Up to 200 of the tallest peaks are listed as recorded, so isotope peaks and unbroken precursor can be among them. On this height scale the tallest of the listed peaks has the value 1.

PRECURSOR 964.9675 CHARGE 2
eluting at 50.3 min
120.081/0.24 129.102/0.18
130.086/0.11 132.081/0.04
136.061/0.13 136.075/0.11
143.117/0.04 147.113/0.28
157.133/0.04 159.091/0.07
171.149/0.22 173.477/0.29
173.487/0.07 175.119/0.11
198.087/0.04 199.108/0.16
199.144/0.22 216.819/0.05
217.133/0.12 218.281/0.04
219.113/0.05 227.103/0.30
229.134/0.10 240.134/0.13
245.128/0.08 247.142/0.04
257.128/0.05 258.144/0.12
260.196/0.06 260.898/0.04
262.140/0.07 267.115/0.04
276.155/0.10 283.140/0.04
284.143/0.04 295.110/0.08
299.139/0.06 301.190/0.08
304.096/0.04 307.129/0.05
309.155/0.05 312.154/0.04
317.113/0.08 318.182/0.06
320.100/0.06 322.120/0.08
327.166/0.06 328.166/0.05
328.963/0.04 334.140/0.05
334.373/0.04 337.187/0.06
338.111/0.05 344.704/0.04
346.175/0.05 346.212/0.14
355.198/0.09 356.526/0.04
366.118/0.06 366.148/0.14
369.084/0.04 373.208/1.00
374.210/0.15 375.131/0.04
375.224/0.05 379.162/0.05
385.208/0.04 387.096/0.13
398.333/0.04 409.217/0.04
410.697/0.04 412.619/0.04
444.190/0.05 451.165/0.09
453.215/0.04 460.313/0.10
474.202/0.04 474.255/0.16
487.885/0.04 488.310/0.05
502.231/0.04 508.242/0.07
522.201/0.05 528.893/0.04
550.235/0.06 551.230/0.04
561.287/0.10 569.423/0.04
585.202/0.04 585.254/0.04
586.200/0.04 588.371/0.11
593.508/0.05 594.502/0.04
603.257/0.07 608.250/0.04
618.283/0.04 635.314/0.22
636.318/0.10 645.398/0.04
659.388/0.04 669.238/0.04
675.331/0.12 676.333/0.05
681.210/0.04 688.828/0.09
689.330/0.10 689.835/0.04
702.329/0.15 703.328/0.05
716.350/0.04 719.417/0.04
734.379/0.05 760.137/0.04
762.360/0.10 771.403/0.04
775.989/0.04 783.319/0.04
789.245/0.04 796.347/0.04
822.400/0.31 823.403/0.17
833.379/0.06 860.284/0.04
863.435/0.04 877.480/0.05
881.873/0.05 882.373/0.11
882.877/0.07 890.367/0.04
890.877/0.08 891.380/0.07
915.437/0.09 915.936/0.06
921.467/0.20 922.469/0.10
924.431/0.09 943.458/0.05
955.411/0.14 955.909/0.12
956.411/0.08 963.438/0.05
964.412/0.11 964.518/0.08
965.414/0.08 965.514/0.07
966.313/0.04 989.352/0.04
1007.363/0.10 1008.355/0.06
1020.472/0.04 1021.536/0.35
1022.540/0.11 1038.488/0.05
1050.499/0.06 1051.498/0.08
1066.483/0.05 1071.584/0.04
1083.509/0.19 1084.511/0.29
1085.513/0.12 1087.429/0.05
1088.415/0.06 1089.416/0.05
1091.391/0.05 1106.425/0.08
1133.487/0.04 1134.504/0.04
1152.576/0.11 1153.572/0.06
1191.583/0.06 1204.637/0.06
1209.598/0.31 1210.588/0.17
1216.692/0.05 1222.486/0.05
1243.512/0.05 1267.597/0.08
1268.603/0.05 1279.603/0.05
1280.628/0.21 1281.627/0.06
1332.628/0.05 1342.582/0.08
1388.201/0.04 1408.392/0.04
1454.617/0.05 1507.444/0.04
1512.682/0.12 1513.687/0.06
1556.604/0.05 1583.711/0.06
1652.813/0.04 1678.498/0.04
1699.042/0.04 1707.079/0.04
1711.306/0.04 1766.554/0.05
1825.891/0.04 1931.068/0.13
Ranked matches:
1. VVFACEAGMGSSAMGASILK - 0.99
Mods: none
Error: -0.1 ppm
Explained intensity: 23%
Protein: PTS system mannitol-specific EIICB component (K1I37_20545, T0CZM4)
Organism: Alicyclobacillus acidoterrestris
Precursor neutral mass: 1927.920 Da
Labelled peaks: y1 147.113 | y2 260.196 | y4 460.313 | y6 588.371 | y7 719.417 | y9 877.480 | y11 1021.536 | y12 1152.576 | y13 1209.598 | y14 1280.628 | y16 1512.682 | y17 1583.711 | y19^2 915.437 | b2 199.144 | b3 346.212 | y1-H2O 129.102 | y1-NH3 130.086 | y13-H2O 1191.583 | b7-H2O 702.329 | a2 171.149 | int ACE 304.096 | int VFA 318.182 | int FAC 322.120 | int ACEA 375.131 | int FACE 451.165 | F immonium 120.081 | b7-H2O M+1 703.328 | y19^2 M+1 915.936 | y11 M+1 1022.540 | y12 M+1 1153.572 | y14 M+1 1281.627 | y16 M+1 1513.687

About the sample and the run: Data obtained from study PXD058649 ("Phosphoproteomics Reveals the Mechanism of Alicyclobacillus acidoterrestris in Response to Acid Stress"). Sample organism: Alicyclobacillus acidoterrestris. Sample details: material: cells; medium: AAM medium. Peptides were produced with trypsin as the protease. Recorded with HCD fragmentation (instrument: Q Exactive HF).